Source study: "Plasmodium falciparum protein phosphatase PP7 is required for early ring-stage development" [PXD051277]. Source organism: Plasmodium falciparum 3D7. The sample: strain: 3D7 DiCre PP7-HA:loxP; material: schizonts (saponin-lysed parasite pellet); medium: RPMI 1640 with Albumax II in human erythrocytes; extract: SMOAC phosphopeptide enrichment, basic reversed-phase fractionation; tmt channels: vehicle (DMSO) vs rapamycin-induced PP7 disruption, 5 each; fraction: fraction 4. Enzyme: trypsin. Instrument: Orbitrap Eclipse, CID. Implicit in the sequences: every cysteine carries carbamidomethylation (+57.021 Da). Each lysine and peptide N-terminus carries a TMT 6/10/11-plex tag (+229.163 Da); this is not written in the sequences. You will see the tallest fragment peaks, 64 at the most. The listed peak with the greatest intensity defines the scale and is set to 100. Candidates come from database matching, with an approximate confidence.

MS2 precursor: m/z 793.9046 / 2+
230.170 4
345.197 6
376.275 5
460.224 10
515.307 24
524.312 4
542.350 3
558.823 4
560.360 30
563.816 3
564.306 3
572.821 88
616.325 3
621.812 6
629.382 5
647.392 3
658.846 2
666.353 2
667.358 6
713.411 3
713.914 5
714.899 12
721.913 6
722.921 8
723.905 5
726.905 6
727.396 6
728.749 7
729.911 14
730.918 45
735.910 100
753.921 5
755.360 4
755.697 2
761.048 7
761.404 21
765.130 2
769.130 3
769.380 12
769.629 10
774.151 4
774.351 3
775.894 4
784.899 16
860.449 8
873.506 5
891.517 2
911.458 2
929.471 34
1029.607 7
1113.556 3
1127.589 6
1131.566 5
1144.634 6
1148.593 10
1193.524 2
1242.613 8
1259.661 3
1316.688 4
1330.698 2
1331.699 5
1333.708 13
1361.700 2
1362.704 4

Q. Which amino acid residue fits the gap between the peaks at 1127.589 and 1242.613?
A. A difference of 115.024 is observed; it matches aspartate (D), residue mass 115.027.

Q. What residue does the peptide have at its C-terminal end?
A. Lysine, i.e. K.

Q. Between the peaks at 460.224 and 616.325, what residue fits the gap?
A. Difference 156.101, in line with arginine (R) (residue mass 156.101).

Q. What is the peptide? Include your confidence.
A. DDRMIS[Phospho]PSK
Assignment confidence: 99%

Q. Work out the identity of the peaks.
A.
ion	m/z
y1	376.275
y3	560.360
y7	1127.589
y8	1242.613
y8++	621.812
b1	345.197
b2	460.224
b3	616.325
b5	860.449
y3-H2O	542.350
y4-H3PO4	629.382
y6-H3PO4	873.506
y7-H3PO4	1029.607
y7-H3PO4++	515.307
y8-H3PO4	1144.634
y8-H3PO4++	572.821
b6-H3PO4	929.471
b8-H3PO4	1113.556
b8-H2O	1193.524
parent-H2O++	784.899
whole tag	230.170

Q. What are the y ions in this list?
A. y1, y3, y7 and y8.

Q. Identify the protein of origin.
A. Uncharacterized protein (PF3D7_0704300, A0A143ZVW7), residues 1240 to 1248.

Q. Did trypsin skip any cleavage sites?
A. Total missed: 1 (after R3).

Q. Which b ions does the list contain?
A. b1, b2, b3 and b5.